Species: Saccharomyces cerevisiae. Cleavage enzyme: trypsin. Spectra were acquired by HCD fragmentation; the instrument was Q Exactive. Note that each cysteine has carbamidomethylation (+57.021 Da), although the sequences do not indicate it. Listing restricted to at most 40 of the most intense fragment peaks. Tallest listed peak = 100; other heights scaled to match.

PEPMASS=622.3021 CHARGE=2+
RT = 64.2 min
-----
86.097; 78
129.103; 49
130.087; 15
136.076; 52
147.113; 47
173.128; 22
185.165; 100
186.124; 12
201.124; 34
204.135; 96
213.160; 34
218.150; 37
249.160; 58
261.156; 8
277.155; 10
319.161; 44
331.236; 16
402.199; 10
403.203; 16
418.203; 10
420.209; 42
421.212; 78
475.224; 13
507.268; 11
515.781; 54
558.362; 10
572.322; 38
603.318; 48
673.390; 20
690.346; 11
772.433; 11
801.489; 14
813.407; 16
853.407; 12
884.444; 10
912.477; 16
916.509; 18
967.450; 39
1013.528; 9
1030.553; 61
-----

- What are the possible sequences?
  1. YINYESNVNK: almost certain

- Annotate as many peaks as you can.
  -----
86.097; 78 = imm(L/I)
129.103; 49 = y1-18
130.087; 15 = y1-17
136.076; 52 = imm(Y)
147.113; 47 = y1
173.128; 22 = none
185.165; 100 = none
186.124; 12 = none
201.124; 34 = none
204.135; 96 = none
213.160; 34 = none
218.150; 37 = none
249.160; 58 = a2
261.156; 8 = y2
277.155; 10 = b2
319.161; 44 = none
331.236; 16 = none
402.199; 10 = none
403.203; 16 = none
418.203; 10 = y7-18^2
420.209; 42 = none
421.212; 78 = none
475.224; 13 = y8-18^2
507.268; 11 = none
515.781; 54 = none
558.362; 10 = none
572.322; 38 = none
603.318; 48 = none
673.390; 20 = none
690.346; 11 = y6
772.433; 11 = none
801.489; 14 = none
813.407; 16 = none
853.407; 12 = y7
884.444; 10 = none
912.477; 16 = none
916.509; 18 = none
967.450; 39 = y8
1013.528; 9 = none
1030.553; 61 = none
-----

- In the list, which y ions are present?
  y1, y2, y6, y7 and y8.

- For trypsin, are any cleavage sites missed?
  No site was missed.

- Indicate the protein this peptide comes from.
  U3 small nucleolar RNA-associated protein 6 (UTP6, Q02354), residues 56 to 65.

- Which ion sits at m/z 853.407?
  mz=853.407; ion=y7; description=the last 7 residues (YESNVNK), charge 1+